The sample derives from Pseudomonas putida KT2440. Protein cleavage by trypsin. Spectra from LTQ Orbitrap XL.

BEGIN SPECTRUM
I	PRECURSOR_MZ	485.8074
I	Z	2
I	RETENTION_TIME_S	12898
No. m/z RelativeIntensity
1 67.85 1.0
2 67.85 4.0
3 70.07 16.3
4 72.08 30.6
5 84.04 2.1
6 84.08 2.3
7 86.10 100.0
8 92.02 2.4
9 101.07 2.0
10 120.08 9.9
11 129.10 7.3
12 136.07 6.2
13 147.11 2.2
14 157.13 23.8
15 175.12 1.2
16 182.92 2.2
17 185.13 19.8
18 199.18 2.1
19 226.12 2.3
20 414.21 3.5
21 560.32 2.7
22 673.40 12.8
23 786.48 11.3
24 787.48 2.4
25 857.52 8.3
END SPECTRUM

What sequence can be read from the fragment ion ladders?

Precursor neutral mass is 969.600 Da (m/z 485.8074, charge state 2+).

y ions read from the C-terminal end; the starting point is water plus a proton (19.018):
y1 147.11: +128.09 = K
y? 560.32: +413.21 = a gap of unknown composition
y? 673.40: +113.08 = L/I
y? 786.48: +113.08 = L/I
y? 857.52: +71.04 = A
Taking the last y ion from MH+ leaves 113.09 = L/I

So far the sequence reads LALL[413.21 Da]K, with masses in place of the unread parts. Read L as L or I.

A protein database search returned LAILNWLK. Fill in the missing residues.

NWL accounts for the 413.21 gap (calc. 413.206).
Total: 969.601 Da calculated, 969.600 Da from the precursor.

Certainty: 99%
Interpreted peaks:
84.08: immonium K-NH3
86.10: immonium L/I
129.10: y1-H2O
147.11: y1
157.13: a2
185.13: b2
414.21: LNW internal
560.32: y4
673.40: y5
786.48: y6
857.52: y7